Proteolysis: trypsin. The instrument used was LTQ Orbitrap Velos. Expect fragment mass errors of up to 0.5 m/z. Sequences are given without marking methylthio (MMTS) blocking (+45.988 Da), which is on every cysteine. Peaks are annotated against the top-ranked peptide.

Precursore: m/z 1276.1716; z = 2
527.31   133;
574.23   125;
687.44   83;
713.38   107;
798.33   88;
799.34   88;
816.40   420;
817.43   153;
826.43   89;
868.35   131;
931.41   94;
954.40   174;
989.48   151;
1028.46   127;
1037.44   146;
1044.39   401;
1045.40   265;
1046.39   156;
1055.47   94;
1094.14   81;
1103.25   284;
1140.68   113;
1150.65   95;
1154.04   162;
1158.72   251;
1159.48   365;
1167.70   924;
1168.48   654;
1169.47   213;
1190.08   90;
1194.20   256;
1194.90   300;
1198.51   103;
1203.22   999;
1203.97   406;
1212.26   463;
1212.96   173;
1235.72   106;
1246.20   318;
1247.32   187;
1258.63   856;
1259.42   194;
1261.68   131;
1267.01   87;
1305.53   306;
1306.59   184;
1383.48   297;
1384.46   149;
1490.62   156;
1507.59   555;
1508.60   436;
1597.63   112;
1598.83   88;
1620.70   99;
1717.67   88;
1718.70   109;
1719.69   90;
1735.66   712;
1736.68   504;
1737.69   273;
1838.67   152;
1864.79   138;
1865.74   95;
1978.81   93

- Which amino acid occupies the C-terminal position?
  Lysine (K).

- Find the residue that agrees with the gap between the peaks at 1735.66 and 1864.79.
  The match is glutamate (E): gap 129.13, residue mass 129.04.

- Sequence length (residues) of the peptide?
  Residues: 22.

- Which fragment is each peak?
  574.23 y(5); 816.40 y(7); 931.41 y(8); 1044.39 y(9); 1159.48 y(10); 1383.48 y(12); 1597.63 y(14); 1838.67 y(16); 826.43 b(7); 954.40 b(8); 1055.47 b(9); 1305.53 b(11); 1507.59 b(13); 1620.70 b(14); 1735.66 b(15); 868.35 b(15)++; 1864.79 b(16); 989.48 b(17)++; 1167.70 b(20)++; 1203.22 b(21)++; 1037.44 b(9)-H2O; 1490.62 b(13)-NH3; 1717.67 b(15)-H2O; 1718.70 b(15)-NH3; 798.33 a(7); 1267.01 precursor-H2O++; 817.43 y(7) 13C; 1045.40 y(9) 13C; 1306.59 b(11) 13C; 1384.46 y(12) 13C; 1508.60 b(13) 13C; 1598.83 y(14) 13C; 1719.69 b(15)-NH3 13C; 1736.68 b(15) 13C; 1865.74 b(16) 13C

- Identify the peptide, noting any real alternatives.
  RKLEGELQTLHSDLDELLNEAK [confident, 99%]

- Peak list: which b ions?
  b7, b8, b9, b11, b13, b14, b15, b16, b17, b20 and b21.

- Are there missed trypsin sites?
  2 found, after R1 and K2.

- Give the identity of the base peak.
  m/z: 1203.22 | Ion: b(21)++ | Description: the first 21 residues (RKLEGELQTLHSDLDELLNEA), charge 2+

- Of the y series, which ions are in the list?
  y5, y7, y8, y9, y10, y12, y14 and y16.